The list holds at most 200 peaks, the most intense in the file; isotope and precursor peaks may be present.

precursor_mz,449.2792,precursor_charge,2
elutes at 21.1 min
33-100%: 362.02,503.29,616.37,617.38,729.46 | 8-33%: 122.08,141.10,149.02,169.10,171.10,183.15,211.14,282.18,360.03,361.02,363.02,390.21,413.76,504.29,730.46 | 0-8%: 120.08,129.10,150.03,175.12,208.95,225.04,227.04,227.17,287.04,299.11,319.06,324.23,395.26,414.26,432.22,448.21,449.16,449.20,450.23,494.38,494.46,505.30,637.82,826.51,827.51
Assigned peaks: a2 141.10, b2 169.10, y1 175.12, internal PI-CO 183.15, internal PI 211.14, internal II 227.17, b3 282.18, internal PII 324.23, y3 390.21, b4 395.26, y7^2+ 413.76, y7^2+ M+1 414.26, y4 503.29, y4 M+1 504.29, y4 M+2 505.30, y5 616.37, y5 M+1 617.38, y6 729.46, y6 M+1 730.46, y7 826.51, y7 M+1 827.51
Top hit: APIIISQR (almost certain)
Modified residues: none
Molecular formula: C40H72N12O11
Theoretical neutral mass: 896.5444 Da
Intensity explained: 66%
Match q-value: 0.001
Species: Spironucleus salmonicida
Precursor neutral mass: 896.544 Da

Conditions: The biological material was derived from Spironucleus salmonicida. Conditions of this sample: extract: native anti-HA co-immunoprecipitation eluate. The proteins had been digested by trypsin. Instrument: Orbitrap Fusion Lumos.